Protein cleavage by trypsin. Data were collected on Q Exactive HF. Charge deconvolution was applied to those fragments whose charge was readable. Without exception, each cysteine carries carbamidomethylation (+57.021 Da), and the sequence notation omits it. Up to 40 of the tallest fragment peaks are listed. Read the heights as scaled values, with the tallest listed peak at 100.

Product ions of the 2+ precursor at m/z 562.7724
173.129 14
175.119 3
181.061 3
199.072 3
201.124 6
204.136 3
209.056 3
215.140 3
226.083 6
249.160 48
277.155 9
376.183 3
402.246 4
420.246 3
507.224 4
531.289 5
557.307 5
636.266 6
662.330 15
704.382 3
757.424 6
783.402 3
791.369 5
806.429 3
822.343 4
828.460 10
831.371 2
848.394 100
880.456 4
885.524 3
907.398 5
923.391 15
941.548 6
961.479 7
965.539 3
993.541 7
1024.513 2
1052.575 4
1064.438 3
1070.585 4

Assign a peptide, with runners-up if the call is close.
YIGEMELNR (almost certain)

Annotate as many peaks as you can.
y1 175.119; y3 402.246; y4 531.289; y5 662.330; y6 791.369; y7 848.394; y8 961.479; b2 277.155; y7-NH3 831.371; a2 249.160

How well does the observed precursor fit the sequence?
Expected m/z 562.7739; deviation -2.6 ppm.

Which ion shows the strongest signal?
The peak at m/z 848.394 is y7: the last 7 residues (GEMELNR), charge 1+.

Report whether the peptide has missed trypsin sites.
None were missed.